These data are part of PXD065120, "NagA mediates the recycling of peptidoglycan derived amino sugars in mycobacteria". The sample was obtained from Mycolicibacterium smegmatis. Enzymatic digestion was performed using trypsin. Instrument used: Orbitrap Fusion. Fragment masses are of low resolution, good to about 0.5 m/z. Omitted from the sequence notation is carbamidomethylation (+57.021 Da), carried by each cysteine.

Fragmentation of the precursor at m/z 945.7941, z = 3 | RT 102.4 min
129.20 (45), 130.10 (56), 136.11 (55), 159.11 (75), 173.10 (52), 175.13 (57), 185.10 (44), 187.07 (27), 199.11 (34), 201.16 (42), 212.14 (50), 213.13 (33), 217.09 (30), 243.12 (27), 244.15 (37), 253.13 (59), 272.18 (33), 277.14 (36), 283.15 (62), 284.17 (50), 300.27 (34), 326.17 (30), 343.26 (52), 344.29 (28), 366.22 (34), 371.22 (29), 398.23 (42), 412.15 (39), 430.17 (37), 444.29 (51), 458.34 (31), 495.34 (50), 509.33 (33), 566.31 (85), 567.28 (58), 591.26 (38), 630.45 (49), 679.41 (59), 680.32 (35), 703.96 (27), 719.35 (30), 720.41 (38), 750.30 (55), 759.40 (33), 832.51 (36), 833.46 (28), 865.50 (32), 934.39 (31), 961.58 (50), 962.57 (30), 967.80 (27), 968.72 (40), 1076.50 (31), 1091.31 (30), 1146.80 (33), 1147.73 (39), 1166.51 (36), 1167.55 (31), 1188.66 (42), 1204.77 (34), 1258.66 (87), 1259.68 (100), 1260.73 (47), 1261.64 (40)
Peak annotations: y(1) +R at 175.13 | y(3) +PA at 343.26 | y(4) +T at 444.29 | y(5) +F at 591.26 | y(6) +Q at 719.35 | y(7) +I at 832.51 | y(8) +E at 961.58 | y(11) +PSI at 1258.66 | b(2) +DH at 253.13 | b(3) +I at 366.22 | b(4) +E at 495.34 | b(5) +A at 566.31 | b(6) +I at 679.41 | b(8) +AN[+0.9840] at 865.50 | b(10) +WD at 1166.51 | y(3)-NH3 at 326.17 | Imm-W at 159.11 | y(8) iso1 at 962.57 | b(10) iso1 at 1167.55
Assignment: DHIEAIAN[+0.9840]WDPNAEPSIEIQFTPAR
Posterior probability: 80%
Runners-up: DHIEAIANWDPNAEPSIEIQ[+0.9840]FTPAR, 10%; DHIEAIANWDPNAEPSIEIQFTPAR at M+1, 5%
Source protein: Aconitate hydratase A (acnA, A0QX20)
Protein's organism: Mycolicibacterium smegmatis